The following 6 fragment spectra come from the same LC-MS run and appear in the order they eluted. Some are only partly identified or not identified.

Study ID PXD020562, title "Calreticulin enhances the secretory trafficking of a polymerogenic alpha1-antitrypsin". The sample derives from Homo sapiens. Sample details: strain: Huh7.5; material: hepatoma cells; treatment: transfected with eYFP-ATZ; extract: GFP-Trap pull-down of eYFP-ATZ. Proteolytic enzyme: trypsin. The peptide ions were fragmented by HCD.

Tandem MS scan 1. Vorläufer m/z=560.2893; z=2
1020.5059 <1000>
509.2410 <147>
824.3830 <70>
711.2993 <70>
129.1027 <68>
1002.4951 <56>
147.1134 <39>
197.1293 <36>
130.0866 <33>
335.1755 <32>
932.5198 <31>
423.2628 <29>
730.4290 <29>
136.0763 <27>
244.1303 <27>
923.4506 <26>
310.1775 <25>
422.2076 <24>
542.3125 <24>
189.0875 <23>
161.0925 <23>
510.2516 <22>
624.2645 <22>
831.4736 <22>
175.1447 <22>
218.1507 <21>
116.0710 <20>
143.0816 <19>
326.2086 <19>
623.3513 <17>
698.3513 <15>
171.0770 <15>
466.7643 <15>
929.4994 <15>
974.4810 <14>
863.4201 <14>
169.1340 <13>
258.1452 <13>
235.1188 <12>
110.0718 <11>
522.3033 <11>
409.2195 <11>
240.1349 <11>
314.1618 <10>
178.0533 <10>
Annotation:
147.1134	y1 +K
923.4506	y8
1020.5059	y9 +P
197.1293	b2 +VP
129.1027	y1-H2O
130.0866	y1-NH3
258.1452	y2-H2O
1002.4951	y9-H2O
169.1340	a2
161.0925	TS-CO internal
171.0770	TS-H2O internal
189.0875	TS internal
Best match: VPITSC[Carbamidomethyl]SVEK
Chance of being right: 0.40

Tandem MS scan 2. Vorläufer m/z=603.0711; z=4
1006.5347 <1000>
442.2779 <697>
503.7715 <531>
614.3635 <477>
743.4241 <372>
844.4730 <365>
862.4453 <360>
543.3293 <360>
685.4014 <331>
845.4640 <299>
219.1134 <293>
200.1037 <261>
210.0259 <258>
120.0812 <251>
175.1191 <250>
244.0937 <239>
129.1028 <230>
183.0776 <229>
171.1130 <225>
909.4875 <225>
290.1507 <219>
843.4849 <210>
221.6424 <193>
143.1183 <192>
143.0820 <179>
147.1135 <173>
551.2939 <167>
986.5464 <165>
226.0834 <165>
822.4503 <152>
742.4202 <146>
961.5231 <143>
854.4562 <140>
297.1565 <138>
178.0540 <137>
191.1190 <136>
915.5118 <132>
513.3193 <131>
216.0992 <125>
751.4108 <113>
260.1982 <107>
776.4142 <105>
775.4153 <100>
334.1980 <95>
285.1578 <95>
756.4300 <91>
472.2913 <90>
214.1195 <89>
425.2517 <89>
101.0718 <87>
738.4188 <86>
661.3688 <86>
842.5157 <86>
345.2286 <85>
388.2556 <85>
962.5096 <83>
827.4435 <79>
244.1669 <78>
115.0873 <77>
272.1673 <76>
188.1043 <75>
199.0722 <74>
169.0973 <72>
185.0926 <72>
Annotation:
175.1191	y1 +R
551.2939	y5
751.4108	y7 +SL
822.4503	y8 +A
909.4875	y9 +S
1006.5347	y10 +P
503.7715	y10++
862.4453	y17++
962.5096	y19++ +SL
200.1037	b2 +AQ
297.1565	b3 +P
183.0776	b2-NH3
214.1195	GVG internal
101.0718	Q immonium
Best match: AQPSVSLGAAYRAQPSASLGVGYR with an M+3 precursor
Chance of being right: 0.90
Modifications: none | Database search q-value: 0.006 | Organism: Homo sapiens

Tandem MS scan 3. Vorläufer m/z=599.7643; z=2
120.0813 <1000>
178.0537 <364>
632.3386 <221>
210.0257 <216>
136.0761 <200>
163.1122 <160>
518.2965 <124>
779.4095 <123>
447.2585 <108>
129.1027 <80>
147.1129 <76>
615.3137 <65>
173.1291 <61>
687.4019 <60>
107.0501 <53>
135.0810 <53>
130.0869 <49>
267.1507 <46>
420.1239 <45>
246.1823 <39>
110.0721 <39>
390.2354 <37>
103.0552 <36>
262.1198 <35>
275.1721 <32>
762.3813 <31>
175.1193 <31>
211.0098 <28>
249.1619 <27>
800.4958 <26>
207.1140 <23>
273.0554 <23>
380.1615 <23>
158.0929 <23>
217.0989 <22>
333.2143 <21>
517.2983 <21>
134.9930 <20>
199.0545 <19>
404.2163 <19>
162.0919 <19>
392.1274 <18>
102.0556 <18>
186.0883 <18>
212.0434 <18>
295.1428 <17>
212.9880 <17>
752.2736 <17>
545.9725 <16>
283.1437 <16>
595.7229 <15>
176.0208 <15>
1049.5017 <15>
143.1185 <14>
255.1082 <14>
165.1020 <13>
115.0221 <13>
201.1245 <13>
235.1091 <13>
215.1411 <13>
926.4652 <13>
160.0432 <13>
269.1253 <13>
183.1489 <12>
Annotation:
147.1129	y1 +K
246.1823	y2 +V
333.2143	y3 +S
390.2354	y4 +G
447.2585	y5 +G
518.2965	y6 +A
632.3386	y7 +N
779.4095	y8 +F
273.0554	b2 +C[Pyro-carbamidomethyl]E
420.1239	b3 +F
752.2736	b6 +FNA
129.1027	y1-H2O
130.0869	y1-NH3
615.3137	y7-NH3
762.3813	y8-NH3
392.1274	a3
158.0929	NA-CO internal
186.0883	NA internal
262.1198	FN internal
267.1507	FF-CO internal
295.1428	FF internal
102.0556	E immonium
120.0813	F immonium
Best match: C[Pyro-carbamidomethyl]EFFNAGGSVK
Chance of being right: 0.75

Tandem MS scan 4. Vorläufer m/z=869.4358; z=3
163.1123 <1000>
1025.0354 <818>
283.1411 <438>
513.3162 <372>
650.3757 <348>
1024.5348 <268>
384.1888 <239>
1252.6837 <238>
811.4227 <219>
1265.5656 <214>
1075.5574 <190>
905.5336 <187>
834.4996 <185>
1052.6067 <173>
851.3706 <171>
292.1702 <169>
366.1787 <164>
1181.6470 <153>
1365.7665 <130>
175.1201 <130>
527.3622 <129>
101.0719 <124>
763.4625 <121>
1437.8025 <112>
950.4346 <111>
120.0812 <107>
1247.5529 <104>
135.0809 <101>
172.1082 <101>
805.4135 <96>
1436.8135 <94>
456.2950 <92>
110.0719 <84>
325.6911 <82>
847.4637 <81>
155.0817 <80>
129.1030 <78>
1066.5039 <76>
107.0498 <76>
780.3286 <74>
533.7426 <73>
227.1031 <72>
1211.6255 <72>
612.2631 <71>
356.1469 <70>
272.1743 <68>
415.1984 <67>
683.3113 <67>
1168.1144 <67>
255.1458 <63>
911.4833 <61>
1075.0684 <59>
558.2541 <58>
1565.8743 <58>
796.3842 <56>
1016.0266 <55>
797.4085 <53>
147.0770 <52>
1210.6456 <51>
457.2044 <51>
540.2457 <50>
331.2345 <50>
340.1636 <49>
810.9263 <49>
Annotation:
175.1201	y1 +R
456.2950	y4 +PAL
513.3162	y5 +G
650.3757	y6 +H
325.6911	y6++
763.4625	y7 +L
834.4996	y8 +A
905.5336	y9 +A
1052.6067	y10 +F
1181.6470	y11 +E
1252.6837	y12 +A
1365.7665	y13 +L
1436.8135	y14 +A
911.4833	y18++
1024.5348	y20++ +PE
1075.0684	y21++ +T
457.2044	b5
558.2541	b6 +T
1016.0266	y20-NH3++
540.2457	b6-H2O
1066.5039	b22-H2O++
147.0770	a2
283.1411	PGQ internal
356.1469	PEE internal
384.1888	PGQT internal
612.2631	PEEGAQ internal
101.0719	Q immonium
110.0719	H immonium
120.0812	F immonium
1025.0354	y20++ isotope
Best match: SSPGQTPEEGAQALAEFAALHGPALR with an M+1 precursor
Chance of being right: 0.45
Runners-up: SSPGQTPEEGAQ[Deamidated]ALAEFAALHGPALR (confidence 0.40)
Organism: Homo sapiens

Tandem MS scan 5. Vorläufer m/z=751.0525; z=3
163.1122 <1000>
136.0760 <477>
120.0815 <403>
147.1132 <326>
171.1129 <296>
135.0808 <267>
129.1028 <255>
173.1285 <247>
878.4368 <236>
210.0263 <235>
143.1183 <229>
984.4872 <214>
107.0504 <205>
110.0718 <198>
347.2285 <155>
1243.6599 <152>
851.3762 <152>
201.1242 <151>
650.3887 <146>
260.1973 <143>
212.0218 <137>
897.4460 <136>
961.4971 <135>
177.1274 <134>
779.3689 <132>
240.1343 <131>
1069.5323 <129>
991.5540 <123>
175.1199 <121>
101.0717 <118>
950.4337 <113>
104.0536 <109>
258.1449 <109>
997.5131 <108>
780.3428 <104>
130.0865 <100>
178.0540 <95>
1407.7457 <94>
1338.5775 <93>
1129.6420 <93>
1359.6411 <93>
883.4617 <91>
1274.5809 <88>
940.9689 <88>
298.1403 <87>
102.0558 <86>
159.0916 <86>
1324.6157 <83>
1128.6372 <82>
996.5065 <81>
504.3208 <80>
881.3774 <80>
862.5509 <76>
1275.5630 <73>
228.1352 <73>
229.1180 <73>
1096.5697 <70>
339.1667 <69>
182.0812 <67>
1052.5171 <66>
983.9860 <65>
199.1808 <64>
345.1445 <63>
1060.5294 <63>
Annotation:
147.1132	y1 +K
260.1973	y2 +L
347.2285	y3 +S
650.3887	y6 +FGV
862.5509	y8 +LV
1128.6372	y10 +HE
1243.6599	y11 +D
883.4617	y15++
940.9689	y16++ +D
984.4872	y17++ +S
1069.5323	y19++ +GL
171.1129	b2 +LG
129.1028	y1-H2O
130.0865	y1-NH3
1060.5294	y19-H2O++
143.1183	a2
240.1343	GLS-H2O internal
258.1449	GLS internal
102.0558	E immonium
104.0536	M immonium
110.0718	H immonium
120.0815	F immonium
136.0760	Y immonium
1129.6420	y10 isotope
Best match: LGLSDMN[Deamidated]LYDHELVFGVSLK
Chance of being right: 0.85
Runners-up: LGLSDMNLYDHELVFGVSLK with an M+1 precursor (confidence 0.10)
Modifications: deamidation on N7 | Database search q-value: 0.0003 | Organism: Homo sapiens

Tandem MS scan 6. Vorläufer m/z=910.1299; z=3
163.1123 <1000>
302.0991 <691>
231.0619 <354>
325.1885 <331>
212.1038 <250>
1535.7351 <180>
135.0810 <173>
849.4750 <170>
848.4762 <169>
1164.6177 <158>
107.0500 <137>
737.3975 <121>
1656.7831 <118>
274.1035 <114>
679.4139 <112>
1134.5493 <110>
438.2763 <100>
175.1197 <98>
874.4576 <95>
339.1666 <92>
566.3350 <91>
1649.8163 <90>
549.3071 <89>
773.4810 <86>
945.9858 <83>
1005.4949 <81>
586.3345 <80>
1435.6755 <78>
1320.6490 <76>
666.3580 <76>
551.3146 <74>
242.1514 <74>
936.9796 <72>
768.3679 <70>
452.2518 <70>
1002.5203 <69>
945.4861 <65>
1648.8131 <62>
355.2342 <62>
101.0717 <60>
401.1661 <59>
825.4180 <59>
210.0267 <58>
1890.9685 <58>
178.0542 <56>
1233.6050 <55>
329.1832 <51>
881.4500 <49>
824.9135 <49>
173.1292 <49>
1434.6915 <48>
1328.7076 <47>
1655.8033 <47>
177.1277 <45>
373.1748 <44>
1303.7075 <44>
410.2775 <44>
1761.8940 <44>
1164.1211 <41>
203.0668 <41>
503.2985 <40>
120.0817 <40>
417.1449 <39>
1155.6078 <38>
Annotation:
175.1197	y1 +R
503.2985	y4 +TVQ
666.3580	y5 +Y
737.3975	y6 +A
874.4576	y7 +H
1005.4949	y8 +M
1134.5493	y9 +E
1233.6050	y10 +V
1320.6490	y11 +S
1434.6915	y12 +N
1535.7351	y13 +T
768.3679	y13++
1648.8131	y14 +I
824.9135	y14++
1761.8940	y15 +L
881.4500	y15++
945.4861	y16++ +Q
1164.1211	y20++
231.0619	b2 +DD
302.0991	b3 +A
401.1661	b4 +V
936.9796	y16-NH3++
1155.6078	y20-NH3++
203.0668	a2
274.1035	a3
373.1748	a4
325.1885	PNL internal
329.1832	ITN internal
355.2342	LIQ internal
438.2763	PNLI internal
566.3350	PNLIQ internal
679.4139	PNLIQL internal
101.0717	Q immonium
825.4180	y14++ isotope
945.9858	y16++ isotope
1164.6177	y20++ isotope
1649.8163	y14 isotope
Best match: DDAVPNLIQLITNSVEMHAYTVQR with an M+1 precursor
Chance of being right: 0.60
Runners-up: DDAVPNLIQ[Deamidated]LITNSVEMHAYTVQR (confidence 0.20); DDAVPN[Deamidated]LIQLITNSVEMHAYTVQR (confidence 0.10)
Organism: Homo sapiens